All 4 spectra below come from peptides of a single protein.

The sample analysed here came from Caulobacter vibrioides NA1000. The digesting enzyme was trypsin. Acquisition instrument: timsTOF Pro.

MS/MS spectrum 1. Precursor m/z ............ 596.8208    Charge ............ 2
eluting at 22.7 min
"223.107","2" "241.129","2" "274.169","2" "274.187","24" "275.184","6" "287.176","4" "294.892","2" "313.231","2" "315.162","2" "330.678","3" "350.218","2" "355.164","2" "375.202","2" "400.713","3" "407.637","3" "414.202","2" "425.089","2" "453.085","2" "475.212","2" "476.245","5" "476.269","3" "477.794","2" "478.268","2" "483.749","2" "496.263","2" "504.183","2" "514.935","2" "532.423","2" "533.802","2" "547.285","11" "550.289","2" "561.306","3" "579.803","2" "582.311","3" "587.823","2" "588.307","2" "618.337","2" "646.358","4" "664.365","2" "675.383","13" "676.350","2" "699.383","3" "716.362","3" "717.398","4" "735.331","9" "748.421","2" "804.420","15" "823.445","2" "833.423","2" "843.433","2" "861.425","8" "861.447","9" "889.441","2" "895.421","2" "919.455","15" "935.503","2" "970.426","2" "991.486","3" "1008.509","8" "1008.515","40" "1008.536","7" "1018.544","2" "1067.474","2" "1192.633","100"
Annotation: 274.187 y2, 476.245 y4, 547.285 y5, 675.383 y6, 861.447 y8, 1008.509 y9, 561.306 y10^2+, 646.358 b6, 717.398 b7, 804.420 b8, 919.455 b9, 843.433 y8-18, 991.486 y9-17, 699.383 b7-18, 587.823 p-18^2+, 588.307 p-17^2+, 1192.633 p
Putative peptide: AIFGEKASDVR
Est. probability: 99%
Alternatives: none

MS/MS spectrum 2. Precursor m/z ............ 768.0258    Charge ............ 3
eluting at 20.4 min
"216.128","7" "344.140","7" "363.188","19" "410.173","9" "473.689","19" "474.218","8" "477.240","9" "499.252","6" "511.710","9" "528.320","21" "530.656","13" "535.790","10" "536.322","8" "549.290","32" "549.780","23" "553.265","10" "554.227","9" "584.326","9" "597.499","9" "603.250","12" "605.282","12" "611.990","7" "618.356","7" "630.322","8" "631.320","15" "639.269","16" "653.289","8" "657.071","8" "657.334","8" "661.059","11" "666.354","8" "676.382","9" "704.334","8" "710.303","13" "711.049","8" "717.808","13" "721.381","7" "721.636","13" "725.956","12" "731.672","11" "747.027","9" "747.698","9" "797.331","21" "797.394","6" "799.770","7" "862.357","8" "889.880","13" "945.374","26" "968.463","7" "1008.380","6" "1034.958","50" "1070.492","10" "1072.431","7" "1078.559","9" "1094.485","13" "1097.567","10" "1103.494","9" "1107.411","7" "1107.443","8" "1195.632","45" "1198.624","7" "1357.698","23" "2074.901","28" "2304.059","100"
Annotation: 363.188 y3, 639.269 y5, 710.303 y6, 797.331 y7, 1107.443 y9, 554.227 y9^2+, 653.289 y11^2+, 717.808 y12^2+, 2074.901 y18, 528.320 b5, 499.252 b9^2+, 1195.632 b11, 1034.958 b18^2+, 474.218 y4-18, 1078.559 b10-18, 410.173 VYM[Oxidation] internal
Putative peptide: VKDGKPQDEVVYM[Oxidation]SAM[Oxidation]EESK
Est. probability: 99%
Alternatives: none

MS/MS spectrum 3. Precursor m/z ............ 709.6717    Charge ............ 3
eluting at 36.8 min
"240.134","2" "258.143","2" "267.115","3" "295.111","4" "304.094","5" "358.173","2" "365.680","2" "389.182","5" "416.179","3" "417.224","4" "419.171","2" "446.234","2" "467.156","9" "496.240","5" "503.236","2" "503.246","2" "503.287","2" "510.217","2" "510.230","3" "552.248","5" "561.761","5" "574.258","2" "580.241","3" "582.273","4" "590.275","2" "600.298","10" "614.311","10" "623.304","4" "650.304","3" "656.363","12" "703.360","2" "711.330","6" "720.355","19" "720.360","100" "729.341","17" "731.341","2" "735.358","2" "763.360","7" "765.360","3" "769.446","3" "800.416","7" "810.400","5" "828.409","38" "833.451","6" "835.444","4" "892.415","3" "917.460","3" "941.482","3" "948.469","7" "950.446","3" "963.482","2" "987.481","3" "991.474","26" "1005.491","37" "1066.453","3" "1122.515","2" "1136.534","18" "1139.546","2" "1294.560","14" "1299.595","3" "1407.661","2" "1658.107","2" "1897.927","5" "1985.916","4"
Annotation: 510.217 y4, 623.304 y5, 720.360 y6, 833.451 y7, 417.224 y7^2+, 948.469 y8, 1005.491 y9, 503.246 y9^2+, 1136.534 y10, 1299.595 y11, 650.304 y11^2+, 614.311 b5, 729.341 b6, 828.409 b7, 991.474 b8, 496.240 b8^2+, 1122.515 b9, 561.761 b9^2+, 590.275 b10^2+, 1294.560 b11, 1407.661 b12, 656.363 y6-64, 769.446 y7-64, 987.481 y9-18, 711.330 b6-18, 810.400 b7-18, 800.416 a7, 963.482 a8, 240.134 KE-18 internal, 258.143 KE internal, 267.115 YM-28 internal, 295.111 YM internal, 304.094 MGD internal, 467.156 YMGD internal, 574.258 PLM[Oxidation]TD internal
Putative peptide: DIKEQDVYMGDIPLM[Oxidation]TDK
Est. probability: 99%
Alternatives: none

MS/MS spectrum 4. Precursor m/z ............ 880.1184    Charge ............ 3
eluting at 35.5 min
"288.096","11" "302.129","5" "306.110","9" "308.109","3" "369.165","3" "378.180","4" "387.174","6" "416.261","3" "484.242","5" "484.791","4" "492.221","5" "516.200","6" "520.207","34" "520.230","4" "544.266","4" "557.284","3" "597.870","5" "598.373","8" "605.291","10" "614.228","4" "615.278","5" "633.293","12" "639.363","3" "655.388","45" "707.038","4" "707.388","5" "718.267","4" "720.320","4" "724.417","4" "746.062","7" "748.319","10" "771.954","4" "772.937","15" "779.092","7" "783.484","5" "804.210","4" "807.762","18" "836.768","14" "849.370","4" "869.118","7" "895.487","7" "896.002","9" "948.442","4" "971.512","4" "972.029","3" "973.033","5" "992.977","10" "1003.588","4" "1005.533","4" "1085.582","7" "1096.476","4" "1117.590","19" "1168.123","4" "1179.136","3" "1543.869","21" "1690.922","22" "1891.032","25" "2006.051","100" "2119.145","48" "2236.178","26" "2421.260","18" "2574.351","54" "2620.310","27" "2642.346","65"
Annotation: 416.261 y4, 655.388 y7, 783.484 y8, 484.791 y10^2+, 597.870 y12^2+, 1543.869 y15, 1690.922 y16, 895.487 y17^2+, 1891.032 y18, 2006.051 y19, 2119.145 y20, 1117.590 y21^2+, 306.110 b3, 520.207 b5, 633.293 b6, 748.319 b7, 849.370 b8, 948.442 b9, 1085.582 y21-64^2+, 288.096 b3-18, 387.174 b4-18, 615.278 b6-18, 720.320 a7
Putative peptide: MSSVDIDTVM[Oxidation]PHDLINAKPAAAAVR
Est. probability: 99%
Alternatives: none

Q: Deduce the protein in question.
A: DNA-directed RNA polymerase subunit beta (rpoB, B8GZW7).

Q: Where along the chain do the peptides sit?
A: DIKEQDVYMGDIPLMTDK (122-139), MSSVDIDTVMPHDLINAKPAAAAVR (487-511), VKDGKPQDEVVYMSAMEESK (602-621), AIFGEKASDVR (910-920).

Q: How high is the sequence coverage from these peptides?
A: 74 of 1356 residues, which is 5%.